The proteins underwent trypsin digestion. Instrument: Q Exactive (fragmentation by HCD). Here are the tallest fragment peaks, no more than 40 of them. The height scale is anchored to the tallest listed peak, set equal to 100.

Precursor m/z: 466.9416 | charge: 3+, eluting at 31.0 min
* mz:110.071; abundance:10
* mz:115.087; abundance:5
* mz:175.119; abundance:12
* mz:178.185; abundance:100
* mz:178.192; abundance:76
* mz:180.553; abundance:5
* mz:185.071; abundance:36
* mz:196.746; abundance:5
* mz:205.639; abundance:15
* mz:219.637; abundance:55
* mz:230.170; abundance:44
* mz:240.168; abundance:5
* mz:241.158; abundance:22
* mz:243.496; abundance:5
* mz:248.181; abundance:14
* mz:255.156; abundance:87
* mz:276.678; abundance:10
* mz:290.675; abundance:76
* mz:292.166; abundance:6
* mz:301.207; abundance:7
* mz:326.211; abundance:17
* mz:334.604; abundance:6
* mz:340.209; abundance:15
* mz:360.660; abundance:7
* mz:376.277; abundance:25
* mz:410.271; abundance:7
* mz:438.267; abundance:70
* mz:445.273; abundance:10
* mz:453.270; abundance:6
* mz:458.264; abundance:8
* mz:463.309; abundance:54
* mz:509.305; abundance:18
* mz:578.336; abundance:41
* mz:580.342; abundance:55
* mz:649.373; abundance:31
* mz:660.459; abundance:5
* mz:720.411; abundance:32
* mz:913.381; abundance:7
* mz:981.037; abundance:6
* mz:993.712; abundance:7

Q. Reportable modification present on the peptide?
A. Yes, it carries a TMT 6/10/11-plex tag on the N-terminus and a TMT 6/10/11-plex tag on K10.

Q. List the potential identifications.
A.
* [TMT6plex]-AHAAVAADSK[TMT6plex] - 0.99

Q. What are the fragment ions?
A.
110.071 → imm H
219.637 → b2^2+
230.170 → intact tag
255.156 → b3^2+
290.675 → b4^2+
301.207 → b1
340.209 → b5^2+
376.277 → y1
410.271 → a2
438.267 → b2
463.309 → y2
509.305 → b3
578.336 → y3
580.342 → b4
649.373 → y4
720.411 → y5

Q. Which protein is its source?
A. Glutathione hydrolase 5 proenzyme (GGT5, P36269), residues 42 to 51.

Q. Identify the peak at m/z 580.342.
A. Peak at m/z 580.342, assigned b4: the first 4 residues (AHAA), charge 1+.